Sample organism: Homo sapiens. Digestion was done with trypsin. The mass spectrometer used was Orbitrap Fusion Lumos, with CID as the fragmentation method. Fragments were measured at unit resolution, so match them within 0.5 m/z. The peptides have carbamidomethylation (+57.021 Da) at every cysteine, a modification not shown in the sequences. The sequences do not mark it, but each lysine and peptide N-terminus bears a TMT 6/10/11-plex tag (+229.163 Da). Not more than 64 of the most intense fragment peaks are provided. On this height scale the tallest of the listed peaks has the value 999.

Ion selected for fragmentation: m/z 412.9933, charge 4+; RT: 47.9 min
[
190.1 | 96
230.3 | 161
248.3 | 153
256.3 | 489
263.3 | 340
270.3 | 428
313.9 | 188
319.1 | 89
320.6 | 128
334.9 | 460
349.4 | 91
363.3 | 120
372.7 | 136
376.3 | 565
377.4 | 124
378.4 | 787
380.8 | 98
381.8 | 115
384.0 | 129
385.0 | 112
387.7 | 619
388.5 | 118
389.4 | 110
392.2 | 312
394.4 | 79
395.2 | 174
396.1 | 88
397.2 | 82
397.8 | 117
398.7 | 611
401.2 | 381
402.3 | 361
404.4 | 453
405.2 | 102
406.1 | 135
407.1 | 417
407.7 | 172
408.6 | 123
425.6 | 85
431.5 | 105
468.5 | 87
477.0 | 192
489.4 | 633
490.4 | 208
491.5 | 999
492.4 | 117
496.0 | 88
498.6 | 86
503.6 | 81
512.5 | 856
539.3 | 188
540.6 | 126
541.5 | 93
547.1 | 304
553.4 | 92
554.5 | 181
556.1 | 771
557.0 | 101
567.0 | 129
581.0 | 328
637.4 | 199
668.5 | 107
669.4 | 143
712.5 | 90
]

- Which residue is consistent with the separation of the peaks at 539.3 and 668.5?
  The separation is 129.2, consistent with glutamate (E) at residue mass 129.0.

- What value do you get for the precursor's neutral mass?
  With 1.00728 as the proton mass, (m/z − 1.00728) × 4 = 1647.944 Da.

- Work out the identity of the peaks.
  b(3)^2 270.3, b(4)^2 334.9, b(5)^2 363.3, y(1) 376.3, y(1)+i 377.4, b(9)^3 387.7, b(7)^2 477.0, y(2) 489.4, y(2)+i 490.4, y(7)^2 491.5, b(8)^2 512.5, b(3) 539.3, y(8)^2 556.1, b(9)^2 581.0, b(10)^2 637.4, b(4) 668.5

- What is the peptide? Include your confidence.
  ATHEGLNAHLK 0.99

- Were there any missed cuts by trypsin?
  No site was missed.

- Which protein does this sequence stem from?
  1-phosphatidylinositol 4,5-bisphosphate phosphodiesterase eta-1 (PLCH1, Q4KWH8), residues 521 to 531.

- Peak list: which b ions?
  b3, b4, b5, b7, b8, b9 and b10.

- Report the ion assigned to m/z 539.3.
  That's b(3) at m/z 539.3, in other words the first 3 residues (ATH), charge 1+.